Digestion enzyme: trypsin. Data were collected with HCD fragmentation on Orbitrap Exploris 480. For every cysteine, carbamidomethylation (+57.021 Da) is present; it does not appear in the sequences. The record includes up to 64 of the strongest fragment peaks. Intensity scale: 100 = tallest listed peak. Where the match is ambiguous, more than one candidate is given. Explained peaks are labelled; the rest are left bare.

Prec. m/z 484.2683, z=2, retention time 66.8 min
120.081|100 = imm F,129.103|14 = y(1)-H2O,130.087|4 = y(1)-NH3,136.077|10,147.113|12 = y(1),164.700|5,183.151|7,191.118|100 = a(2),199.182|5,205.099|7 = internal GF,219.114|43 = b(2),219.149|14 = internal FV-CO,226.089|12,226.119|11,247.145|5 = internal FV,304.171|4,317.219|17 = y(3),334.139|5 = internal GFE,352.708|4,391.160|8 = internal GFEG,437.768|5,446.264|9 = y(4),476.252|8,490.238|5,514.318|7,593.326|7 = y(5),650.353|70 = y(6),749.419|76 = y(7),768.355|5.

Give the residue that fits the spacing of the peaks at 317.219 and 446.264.
Gap: 129.045 | Match: glutamate (E) | Residue mass: 129.043

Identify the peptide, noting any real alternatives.
AFVGFEGIK
Est. probability: 99%
Lower-ranked matches: none close

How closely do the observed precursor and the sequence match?
The m/z should be 484.2660 in theory, so the error is +4.7 ppm.